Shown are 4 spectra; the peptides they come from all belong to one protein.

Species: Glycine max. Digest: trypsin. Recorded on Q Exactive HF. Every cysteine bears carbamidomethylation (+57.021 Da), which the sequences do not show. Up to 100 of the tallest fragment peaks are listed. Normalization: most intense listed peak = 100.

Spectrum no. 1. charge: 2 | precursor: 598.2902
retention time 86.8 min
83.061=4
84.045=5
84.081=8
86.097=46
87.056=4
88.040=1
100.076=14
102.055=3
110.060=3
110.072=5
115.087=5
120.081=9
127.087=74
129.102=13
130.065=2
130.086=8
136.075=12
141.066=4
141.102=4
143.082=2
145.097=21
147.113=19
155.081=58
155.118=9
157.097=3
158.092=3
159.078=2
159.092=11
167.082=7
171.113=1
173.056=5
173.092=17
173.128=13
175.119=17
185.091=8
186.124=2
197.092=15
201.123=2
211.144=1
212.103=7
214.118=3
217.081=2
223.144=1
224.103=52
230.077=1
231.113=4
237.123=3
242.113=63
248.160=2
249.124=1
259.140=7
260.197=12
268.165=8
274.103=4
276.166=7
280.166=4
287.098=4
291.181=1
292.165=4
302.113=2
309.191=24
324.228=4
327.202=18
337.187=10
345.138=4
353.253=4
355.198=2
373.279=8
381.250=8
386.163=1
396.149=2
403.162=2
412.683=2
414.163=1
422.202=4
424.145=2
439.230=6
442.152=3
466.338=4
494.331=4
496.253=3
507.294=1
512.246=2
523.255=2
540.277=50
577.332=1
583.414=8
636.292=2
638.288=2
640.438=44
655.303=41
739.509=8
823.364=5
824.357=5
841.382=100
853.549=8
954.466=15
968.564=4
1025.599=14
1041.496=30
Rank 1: GPSIWDTYTR
ID confidence: near certain
What each peak is:
86.097 → imm. L/I
88.040 → imm. D
127.087 → a2
136.075 → imm. Y
155.081 → b2
157.097 → int(PS-CO)
158.092 → y1-NH3
159.092 → imm. W
167.082 → int(PS-H2O)
173.128 → int(SI-CO)
175.119 → y1
185.091 → int(PS)
201.123 → int(SI)
214.118 → a3
217.081 → int(DT)
224.103 → b3-H2O
242.113 → b3
259.140 → y2-NH3
276.166 → y2
302.113 → int(WD)
327.202 → a4
337.187 → b4-H2O
355.198 → b4
403.162 → int(WDT)
412.683 → y6-NH3²⁺
422.202 → y3-NH3
439.230 → y3
512.246 → y8-H2O²⁺
523.255 → y4-NH3
540.277 → y4
638.288 → b6-H2O
655.303 → y5
823.364 → y6-H2O
824.357 → y6-NH3
841.382 → y6
954.466 → y7
1041.496 → y8

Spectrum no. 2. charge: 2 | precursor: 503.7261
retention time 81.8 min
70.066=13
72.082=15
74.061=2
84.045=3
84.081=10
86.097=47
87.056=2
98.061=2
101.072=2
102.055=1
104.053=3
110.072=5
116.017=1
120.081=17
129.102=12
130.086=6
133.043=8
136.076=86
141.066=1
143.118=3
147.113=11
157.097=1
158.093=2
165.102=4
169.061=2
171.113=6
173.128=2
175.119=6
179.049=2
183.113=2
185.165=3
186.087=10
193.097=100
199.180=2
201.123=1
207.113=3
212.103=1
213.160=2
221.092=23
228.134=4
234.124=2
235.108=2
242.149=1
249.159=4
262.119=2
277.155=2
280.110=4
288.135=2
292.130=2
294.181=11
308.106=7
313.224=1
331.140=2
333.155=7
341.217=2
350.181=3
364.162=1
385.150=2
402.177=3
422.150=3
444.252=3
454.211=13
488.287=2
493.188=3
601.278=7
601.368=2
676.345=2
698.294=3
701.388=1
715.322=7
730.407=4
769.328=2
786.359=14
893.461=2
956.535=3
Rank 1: GYANFCFK
ID confidence: near certain
What each peak is:
84.081 → imm. K-NH3
87.056 → imm. N
120.081 → imm. F
129.102 → y1-H2O
130.086 → y1-NH3
133.043 → imm. C(cam)
136.076 → imm. Y
147.113 → y1
158.093 → int(AN-CO)
186.087 → int(AN)
193.097 → a2
207.113 → int(YA-CO)
221.092 → b2
234.124 → int(NF-CO)
235.108 → int(YA)
262.119 → int(NF)
277.155 → y2-NH3
280.110 → int(FC-CO)
292.130 → b3
294.181 → y2
308.106 → int(FC)
333.155 → int(ANF)
422.150 → int(NFC)
454.211 → y3
493.188 → int(ANFC)
601.278 → y4
698.294 → y5-NH3
715.322 → y5
769.328 → y6-NH3
786.359 → y6

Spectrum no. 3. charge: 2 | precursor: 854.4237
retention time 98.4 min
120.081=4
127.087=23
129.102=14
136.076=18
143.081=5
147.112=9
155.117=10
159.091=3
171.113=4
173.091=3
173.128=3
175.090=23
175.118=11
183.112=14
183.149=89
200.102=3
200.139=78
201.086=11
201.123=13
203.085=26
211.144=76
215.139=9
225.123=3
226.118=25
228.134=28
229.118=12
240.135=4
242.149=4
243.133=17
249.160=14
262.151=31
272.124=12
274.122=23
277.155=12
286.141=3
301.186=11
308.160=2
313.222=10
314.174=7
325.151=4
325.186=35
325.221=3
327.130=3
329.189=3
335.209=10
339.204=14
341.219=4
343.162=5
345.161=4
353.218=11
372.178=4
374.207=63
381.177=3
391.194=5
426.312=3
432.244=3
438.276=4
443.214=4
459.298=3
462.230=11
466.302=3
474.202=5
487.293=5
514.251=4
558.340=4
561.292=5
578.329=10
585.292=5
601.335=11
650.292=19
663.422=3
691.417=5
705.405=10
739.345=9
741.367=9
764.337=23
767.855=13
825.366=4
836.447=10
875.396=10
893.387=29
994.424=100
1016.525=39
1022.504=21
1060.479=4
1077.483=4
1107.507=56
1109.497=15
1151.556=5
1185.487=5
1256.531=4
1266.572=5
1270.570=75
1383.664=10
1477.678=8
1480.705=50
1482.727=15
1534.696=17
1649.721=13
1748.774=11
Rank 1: NLPIYITENGMAESR
ID confidence: near certain
What each peak is:
136.076 → imm. Y
175.118 → y1
200.139 → a2
228.134 → b2
262.151 → y2
308.160 → b3-NH3
325.186 → b3
374.207 → int(PIY)
391.194 → y3
438.276 → b4
462.230 → y4
487.293 → int(LPIY)
601.335 → b5
650.292 → y6
764.337 → y7
893.387 → y8
994.424 → y9
1107.507 → y10
1270.570 → y11
1383.664 → y12
1480.705 → y13
Apparently also in the isolation window: AMAAEIEVVDGPNDEGEMFTRPGK/3 at m/z 855.06, with y1 147.112, b2 203.085, b3 274.122, y3 301.186, b4 345.161, b5 474.202, y6 705.405, y7 836.447, y9 1022.504, y10 1151.556, y11 1266.572, y13 1477.678, y14 1534.696, y15 1649.721

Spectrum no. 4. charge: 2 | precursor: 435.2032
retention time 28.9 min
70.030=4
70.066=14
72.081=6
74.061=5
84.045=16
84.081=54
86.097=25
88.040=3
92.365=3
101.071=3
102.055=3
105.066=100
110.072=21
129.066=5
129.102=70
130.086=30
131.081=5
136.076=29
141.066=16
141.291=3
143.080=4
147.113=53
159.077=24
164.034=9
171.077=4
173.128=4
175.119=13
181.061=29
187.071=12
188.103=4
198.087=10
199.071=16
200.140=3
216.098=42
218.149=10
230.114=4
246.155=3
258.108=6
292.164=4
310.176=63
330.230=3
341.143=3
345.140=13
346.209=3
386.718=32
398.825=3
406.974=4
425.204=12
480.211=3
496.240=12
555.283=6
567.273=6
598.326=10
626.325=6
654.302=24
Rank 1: SQSAADYK
ID confidence: near certain
What each peak is:
84.045 → imm. Q-NH3
84.081 → imm. K-NH3
88.040 → imm. D
101.071 → imm. Q
129.102 → y1-H2O
130.086 → y1-NH3
136.076 → imm. Y
147.113 → y1
188.103 → a2
198.087 → b2-H2O
199.071 → b2-NH3
216.098 → b2
230.114 → int(SAA)
258.108 → int(AAD)
292.164 → y2-H2O
310.176 → y2
345.140 → int(SAAD)
425.204 → y3
496.240 → y4
567.273 → y5
654.302 → y6

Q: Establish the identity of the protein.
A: Beta-glucosidase (GLYMA_08G150400, A0A368UJ31).

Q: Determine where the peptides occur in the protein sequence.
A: GPSIWDTYTR (50-59), GYANFCFK (166-173), SQSAADYK (219-226), NLPIYITENGMAESR (343-357).

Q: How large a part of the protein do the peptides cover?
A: Covered: 41 of 443 residues = 9%.